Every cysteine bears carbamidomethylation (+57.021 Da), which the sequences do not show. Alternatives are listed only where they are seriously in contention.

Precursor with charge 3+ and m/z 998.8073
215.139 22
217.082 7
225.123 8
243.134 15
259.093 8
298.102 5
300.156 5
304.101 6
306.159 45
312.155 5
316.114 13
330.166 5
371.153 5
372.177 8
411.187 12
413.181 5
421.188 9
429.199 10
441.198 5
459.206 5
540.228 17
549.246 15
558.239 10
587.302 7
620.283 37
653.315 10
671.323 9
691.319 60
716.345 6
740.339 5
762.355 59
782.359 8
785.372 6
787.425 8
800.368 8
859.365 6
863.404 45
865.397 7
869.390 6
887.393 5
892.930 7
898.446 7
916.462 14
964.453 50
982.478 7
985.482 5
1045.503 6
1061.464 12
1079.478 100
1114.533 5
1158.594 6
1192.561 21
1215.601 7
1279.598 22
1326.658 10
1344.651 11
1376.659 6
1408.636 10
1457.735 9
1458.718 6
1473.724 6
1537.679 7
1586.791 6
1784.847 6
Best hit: ELGEELESLKSELEESIDTTAAAQDMR
Estimated probability: 99%
Error: -0.7 ppm | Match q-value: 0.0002
Explained peaks:
215.139 22 a2
217.082 7 int. ES
225.123 8 b2-H2O
243.134 15 b2
259.093 8 int. EE
298.102 5 int. GEE-H2O
300.156 5 b3
304.101 6 n/a
306.159 45 y2
312.155 5 int. LES-H2O
316.114 13 int. GEE
330.166 5 int. LES
371.153 5 n/a
372.177 8 int. EEL
411.187 12 b4-H2O
413.181 5 n/a
421.188 9 y3
429.199 10 b4
441.198 5 n/a
459.206 5 int. ELES
540.228 17 b5-H2O
549.246 15 y4
558.239 10 b5
587.302 7 n/a
620.283 37 y5
653.315 10 b6-H2O
671.323 9 b6
691.319 60 y6
716.345 6 n/a
740.339 5 n/a
762.355 59 y7
782.359 8 b7-H2O
785.372 6 n/a
787.425 8 n/a
800.368 8 b7
859.365 6 n/a
863.404 45 y8
865.397 7 n/a
869.390 6 b8-H2O
887.393 5 b8
892.930 7 b16-H2O++
898.446 7 n/a
916.462 14 n/a
964.453 50 y9
982.478 7 b9-H2O
985.482 5 n/a
1045.503 6 y19-H2O++
1061.464 12 y10-H2O
1079.478 100 y10
1114.533 5 n/a
1158.594 6 n/a
1192.561 21 y11
1215.601 7 b11
1279.598 22 y12
1326.658 10 n/a
1344.651 11 b12
1376.659 6 n/a
1408.636 10 y13
1457.735 9 b13
1458.718 6 n/a
1473.724 6 n/a
1537.679 7 y14
1586.791 6 b14
1784.847 6 b16-H2O

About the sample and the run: The sample was obtained from Pocillopora acuta. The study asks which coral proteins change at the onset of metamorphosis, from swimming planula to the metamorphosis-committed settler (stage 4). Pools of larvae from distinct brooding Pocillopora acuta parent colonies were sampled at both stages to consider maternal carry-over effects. The sample: material: whole larvae (pool of 10); time: stage 4 settler. Digested with trypsin. Spectra were recorded on Q Exactive HF using HCD fragmentation.